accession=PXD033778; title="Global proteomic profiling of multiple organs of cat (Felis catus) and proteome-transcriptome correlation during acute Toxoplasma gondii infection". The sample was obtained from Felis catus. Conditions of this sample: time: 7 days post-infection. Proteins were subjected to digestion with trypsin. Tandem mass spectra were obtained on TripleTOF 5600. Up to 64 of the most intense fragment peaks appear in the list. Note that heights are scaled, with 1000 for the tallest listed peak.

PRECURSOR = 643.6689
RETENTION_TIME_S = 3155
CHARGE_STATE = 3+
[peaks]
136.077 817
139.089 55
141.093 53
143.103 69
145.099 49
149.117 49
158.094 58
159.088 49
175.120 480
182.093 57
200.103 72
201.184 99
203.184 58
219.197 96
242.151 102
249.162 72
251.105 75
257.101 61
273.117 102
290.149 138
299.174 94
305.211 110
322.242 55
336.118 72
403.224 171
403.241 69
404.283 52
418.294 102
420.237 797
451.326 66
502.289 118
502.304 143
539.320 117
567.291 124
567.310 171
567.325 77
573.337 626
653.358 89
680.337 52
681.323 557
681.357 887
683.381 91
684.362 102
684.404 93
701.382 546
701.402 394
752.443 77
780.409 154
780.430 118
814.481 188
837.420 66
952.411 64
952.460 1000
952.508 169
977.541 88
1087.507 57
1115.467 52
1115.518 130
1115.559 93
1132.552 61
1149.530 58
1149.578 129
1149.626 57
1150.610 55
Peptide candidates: {"(+304.21)-DFNVGDYIQAVLDR": "99%"}
PTMs: an iTRAQ 8-plex tag on the N-terminus
Taxon: Felis catus
Neutral mass: 1927.985 Da
Order taken from the database: G5-D6
Peak identities:
- y1, 175.120
- y2, 290.149
- y3, 403.224
- y4, 502.304
- y5, 573.337
- y6, 701.402
- y7, 814.481
- y8, 977.541
- y10, 1149.578
- b1, 420.237
- b2, 567.310
- b3, 681.357
- b4, 780.409
- b6, 952.460
- b7, 1115.518
- y1-NH3, 158.094
- y2-NH3, 273.117
- y6-H2O, 683.381
- y6-NH3, 684.362
- y10-NH3, 1132.552
- a2, 539.320
- a3, 653.358
- int. QA, 200.103
- int. IQ, 242.151
- int. QAV, 299.174
- int. GDY, 336.118
- Imm-Y, 136.077
- whole tag, 305.211